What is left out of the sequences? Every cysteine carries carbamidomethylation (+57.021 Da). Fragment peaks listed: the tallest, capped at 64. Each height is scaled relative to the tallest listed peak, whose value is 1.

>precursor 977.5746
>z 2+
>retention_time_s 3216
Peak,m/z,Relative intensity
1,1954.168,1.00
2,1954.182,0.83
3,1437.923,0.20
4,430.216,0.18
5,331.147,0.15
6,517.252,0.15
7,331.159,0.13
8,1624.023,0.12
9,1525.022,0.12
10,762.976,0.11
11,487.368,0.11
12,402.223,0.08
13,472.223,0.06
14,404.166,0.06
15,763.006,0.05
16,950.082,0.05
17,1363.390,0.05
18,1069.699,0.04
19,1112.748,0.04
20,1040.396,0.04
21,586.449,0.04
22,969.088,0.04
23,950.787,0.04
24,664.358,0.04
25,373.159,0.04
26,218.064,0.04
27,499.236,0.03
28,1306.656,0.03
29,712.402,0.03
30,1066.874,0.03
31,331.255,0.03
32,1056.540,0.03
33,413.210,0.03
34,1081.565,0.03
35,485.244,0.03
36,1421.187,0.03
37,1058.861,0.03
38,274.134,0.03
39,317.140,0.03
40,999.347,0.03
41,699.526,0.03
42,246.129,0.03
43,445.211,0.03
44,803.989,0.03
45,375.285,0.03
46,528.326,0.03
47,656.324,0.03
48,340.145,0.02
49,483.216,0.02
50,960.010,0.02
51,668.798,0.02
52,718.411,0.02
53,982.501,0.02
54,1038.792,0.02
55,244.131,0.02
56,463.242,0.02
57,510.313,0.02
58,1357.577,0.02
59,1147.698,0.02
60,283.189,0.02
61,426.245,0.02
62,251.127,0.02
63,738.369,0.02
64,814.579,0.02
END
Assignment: GCIVSPDLSVLNLVIVKK
P(correct): 0.90
PTMs: only the fixed ones | Formula: C88H156N22O25S | Precursor error: +0.7 ppm | Matched intensity: 48%
Marked peaks: b2 (218.064), b3 (331.147), a4 (402.223), int(SPDL) (413.210), b4 (430.216), y4 (487.368), b5-H2O (499.236), b5 (517.252), y6 (699.526), y14 2+ (762.976), y15-NH3 2+ (803.989), precursor-NH3 2+ (969.088), y10 (1112.748), y13 (1437.923), y15 (1624.023), precursor (1954.168)

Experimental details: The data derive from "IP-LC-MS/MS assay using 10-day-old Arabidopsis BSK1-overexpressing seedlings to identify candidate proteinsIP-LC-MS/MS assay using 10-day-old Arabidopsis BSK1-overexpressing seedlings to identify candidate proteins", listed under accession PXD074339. The sample material stems from Arabidopsis thaliana. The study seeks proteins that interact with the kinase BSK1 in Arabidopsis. Recorded for this sample: material: seedlings; time: 10 days; extract: anti-GFP immunoprecipitation. The protein sample was treated with trypsin for digestion. How were the spectra acquired? On timsTOF Pro, using CID.